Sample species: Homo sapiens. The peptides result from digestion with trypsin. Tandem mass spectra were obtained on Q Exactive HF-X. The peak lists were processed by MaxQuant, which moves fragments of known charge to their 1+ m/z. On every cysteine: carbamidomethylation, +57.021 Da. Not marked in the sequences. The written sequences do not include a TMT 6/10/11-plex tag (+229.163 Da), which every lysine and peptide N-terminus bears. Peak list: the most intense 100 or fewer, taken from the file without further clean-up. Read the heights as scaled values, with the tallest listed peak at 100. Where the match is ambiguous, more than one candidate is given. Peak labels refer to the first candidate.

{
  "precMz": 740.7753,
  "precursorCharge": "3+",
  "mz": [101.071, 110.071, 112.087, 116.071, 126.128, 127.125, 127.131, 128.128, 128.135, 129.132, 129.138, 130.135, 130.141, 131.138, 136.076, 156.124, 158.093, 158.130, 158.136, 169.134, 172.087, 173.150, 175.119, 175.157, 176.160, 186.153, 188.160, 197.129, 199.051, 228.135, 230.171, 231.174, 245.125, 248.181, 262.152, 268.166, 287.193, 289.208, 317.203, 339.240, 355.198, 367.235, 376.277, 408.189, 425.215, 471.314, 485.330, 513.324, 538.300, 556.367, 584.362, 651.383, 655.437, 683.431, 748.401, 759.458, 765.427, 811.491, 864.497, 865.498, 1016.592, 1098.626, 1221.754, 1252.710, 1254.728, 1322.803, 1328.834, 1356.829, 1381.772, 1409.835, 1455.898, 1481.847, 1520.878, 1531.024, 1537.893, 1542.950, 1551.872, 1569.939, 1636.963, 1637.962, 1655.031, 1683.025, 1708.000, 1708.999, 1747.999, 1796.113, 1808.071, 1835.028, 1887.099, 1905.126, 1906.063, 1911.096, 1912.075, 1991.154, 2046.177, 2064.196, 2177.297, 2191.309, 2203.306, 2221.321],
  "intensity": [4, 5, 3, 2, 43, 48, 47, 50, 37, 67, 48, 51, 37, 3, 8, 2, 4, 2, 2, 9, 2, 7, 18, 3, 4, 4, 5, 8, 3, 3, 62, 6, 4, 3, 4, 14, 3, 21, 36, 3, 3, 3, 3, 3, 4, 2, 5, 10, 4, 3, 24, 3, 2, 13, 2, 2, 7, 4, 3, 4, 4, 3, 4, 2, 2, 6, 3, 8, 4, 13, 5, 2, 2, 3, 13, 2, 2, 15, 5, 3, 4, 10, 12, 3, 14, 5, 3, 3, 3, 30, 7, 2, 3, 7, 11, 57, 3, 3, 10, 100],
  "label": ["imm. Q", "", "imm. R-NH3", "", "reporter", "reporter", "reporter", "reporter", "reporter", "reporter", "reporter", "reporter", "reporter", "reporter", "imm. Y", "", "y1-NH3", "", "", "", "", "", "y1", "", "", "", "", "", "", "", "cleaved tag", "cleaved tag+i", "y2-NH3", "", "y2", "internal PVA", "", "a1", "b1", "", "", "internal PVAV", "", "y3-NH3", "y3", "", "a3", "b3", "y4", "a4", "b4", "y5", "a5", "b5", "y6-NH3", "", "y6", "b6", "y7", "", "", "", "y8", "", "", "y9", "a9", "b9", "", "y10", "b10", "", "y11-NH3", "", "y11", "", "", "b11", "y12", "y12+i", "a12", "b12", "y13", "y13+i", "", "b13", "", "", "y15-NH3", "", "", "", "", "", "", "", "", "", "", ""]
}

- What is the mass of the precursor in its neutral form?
  Computed: 2219.304 Da. Method: (m/z − 1.00728) × 3.

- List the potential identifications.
  SPVAVQSTKVNLLYSR
Chance of being right: 99%
Not ruled out: none

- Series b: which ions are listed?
  b1, b3, b4, b5, b6, b9, b10, b11, b12 and b13.

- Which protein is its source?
  Delta(3,5)-Delta(2,4)-dienoyl-CoA isomerase, mitochondrial (ECH1, Q13011), residues 268 to 283.